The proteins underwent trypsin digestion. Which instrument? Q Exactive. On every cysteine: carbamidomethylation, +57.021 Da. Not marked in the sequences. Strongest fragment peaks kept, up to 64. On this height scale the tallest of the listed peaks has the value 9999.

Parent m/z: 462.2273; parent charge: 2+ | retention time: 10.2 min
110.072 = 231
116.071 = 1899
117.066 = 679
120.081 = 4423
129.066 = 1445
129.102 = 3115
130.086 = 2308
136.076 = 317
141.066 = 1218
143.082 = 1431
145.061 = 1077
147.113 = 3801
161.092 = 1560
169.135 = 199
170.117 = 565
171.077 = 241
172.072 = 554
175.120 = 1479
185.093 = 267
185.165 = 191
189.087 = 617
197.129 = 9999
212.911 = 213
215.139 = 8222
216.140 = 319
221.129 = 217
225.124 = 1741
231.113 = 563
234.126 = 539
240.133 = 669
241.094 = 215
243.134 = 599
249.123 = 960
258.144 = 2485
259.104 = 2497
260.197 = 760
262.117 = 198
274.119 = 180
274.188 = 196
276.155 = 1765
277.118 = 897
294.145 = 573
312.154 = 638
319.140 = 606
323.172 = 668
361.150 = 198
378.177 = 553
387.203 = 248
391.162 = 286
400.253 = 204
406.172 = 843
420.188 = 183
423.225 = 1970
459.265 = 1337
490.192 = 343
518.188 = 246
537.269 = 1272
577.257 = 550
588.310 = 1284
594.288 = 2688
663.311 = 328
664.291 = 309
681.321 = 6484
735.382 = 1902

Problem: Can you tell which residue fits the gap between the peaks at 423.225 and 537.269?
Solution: The gap is 114.044, which matches asparagine (N), residue mass 114.043.

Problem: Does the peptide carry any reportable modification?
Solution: No, there is none to report.

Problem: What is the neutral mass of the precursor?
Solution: Using (m/z − 1.00728) × 2, the mass is 922.440 Da.

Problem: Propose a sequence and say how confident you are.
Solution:
1. ELSGNFEK (secure)

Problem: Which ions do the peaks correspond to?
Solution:
* 215.139 = a2
* 681.321 = y6
* 120.081 = immonium F
* 147.113 = y1
* 129.102 = y1-H2O
* 594.288 = y5
* 259.104 = internal SGN
* 258.144 = y2-H2O
* 130.086 = y1-NH3
* 423.225 = y3
* 276.155 = y2
* 225.124 = b2-H2O
* 537.269 = y4
* 145.061 = internal SG
* 249.123 = internal FE-CO
* 277.118 = internal FE
* 406.172 = internal SGNF
* 117.066 = internal SG-CO
* 312.154 = b3-H2O
* 319.140 = internal GNF
* 243.134 = b2
* 172.072 = internal GN
* 577.257 = y5-NH3
* 234.126 = internal NF-CO
* 663.311 = y6-H2O
* 216.140 = a2 M+1
* 664.291 = y6-NH3
* 391.162 = internal NFE
* 241.094 = internal SGN-H2O
* 262.117 = internal NF

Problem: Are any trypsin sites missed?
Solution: None.

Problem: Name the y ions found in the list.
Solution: y1, y2, y3, y4, y5 and y6.

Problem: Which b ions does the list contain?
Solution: b2.